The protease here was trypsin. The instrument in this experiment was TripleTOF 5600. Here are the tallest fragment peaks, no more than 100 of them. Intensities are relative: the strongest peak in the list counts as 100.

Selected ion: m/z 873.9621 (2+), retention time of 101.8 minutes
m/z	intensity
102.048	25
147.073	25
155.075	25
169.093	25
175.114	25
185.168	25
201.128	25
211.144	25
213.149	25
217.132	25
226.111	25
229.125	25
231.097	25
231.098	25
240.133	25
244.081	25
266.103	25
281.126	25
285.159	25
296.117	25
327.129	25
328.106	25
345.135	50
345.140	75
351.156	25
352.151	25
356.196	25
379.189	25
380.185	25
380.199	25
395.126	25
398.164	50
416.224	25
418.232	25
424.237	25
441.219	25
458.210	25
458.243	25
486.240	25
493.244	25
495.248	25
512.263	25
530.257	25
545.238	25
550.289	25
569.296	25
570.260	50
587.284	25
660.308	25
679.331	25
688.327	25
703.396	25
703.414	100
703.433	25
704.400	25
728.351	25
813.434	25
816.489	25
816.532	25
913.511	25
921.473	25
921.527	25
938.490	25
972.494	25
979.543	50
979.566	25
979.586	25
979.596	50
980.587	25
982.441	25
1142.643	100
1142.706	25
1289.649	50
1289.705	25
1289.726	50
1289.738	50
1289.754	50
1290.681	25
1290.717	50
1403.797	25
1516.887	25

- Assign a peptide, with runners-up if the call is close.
  TENIFYYLATIATAR, 0.99

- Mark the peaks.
  y_2-NH3 = 229.125; b_2 = 231.097; b_3-H2O = 327.129; b_3 = 345.140; b_5-H2O = 587.284; y_7 = 703.414; y_8 = 816.489; y_9 = 979.566; y_10 = 1142.643; y_11 = 1289.705

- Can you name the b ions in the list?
  b2 and b3.